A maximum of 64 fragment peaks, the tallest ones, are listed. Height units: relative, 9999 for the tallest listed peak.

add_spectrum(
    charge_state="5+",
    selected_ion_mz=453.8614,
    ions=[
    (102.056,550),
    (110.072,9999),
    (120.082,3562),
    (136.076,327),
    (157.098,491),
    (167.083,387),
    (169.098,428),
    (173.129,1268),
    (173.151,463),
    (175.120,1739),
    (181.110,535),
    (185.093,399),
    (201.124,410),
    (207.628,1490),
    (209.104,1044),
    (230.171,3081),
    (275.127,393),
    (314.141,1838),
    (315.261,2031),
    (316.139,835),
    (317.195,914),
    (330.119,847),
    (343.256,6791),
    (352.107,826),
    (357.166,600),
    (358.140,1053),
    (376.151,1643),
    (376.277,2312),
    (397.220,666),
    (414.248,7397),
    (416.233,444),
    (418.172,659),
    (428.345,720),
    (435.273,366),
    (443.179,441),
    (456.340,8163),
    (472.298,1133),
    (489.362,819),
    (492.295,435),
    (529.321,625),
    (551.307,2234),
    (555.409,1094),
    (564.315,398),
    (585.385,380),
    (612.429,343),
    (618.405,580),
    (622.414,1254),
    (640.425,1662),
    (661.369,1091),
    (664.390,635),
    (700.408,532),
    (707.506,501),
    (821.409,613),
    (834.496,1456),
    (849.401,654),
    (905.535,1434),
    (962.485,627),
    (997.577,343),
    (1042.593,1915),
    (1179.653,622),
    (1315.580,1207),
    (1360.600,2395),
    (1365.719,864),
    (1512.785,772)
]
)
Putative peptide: [TMT6plex]-LLPSLFDAHHAGLLHPAAR (0.99)
Mods: a TMT 6/10/11-plex tag on the N-terminus | Chemical formula: C102[13C]4H166N29[15N]O25 | Precursor error: -1.7 ppm | Intensity explained: 71% | Cleavages seen: 14 of 18 | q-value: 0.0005 | Protein: Glucose-6-phosphate 1-dehydrogenase (zwf3, Q0JY26) | Species: Cupriavidus necator | Stretches of unproven order: P3-S4, D7-A8, G12-L13
Assignments: 110.072: H immonium | 120.082: F immonium | 157.098: internal PS-CO | 167.083: internal PS-H2O | 169.098: internal PA | 173.129: internal SL-CO | 175.120: y(1) | 181.110: internal AH-CO | 185.093: internal PS | 201.124: internal SL | 207.628: y(4)^2 | 209.104: internal AH | 230.171: whole tag | 275.127: internal HH | 315.261: a(1) | 317.195: y(3) | 343.256: b(1) | 397.220: y(4)-NH3 | 414.248: y(4) | 428.345: a(2) | 456.340: b(2) | 551.307: y(5) | 612.429: a(4) | 622.414: b(4)-H2O | 640.425: b(4) | 664.390: y(6) | 834.496: y(8) | 905.535: y(9) | 1042.593: y(10) | 1179.653: y(11) | 1365.719: y(13) | 1512.785: y(14)

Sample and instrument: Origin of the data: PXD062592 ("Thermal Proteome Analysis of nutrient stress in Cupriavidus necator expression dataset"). The biological source of the sample is Cupriavidus necator H16. Conditions of this sample: strain: H16; material: cells. The proteins were cleaved with trypsin. Measured on Q Exactive. Fragment m/z values are singly charged equivalents where a charge could be assigned, and as recorded otherwise.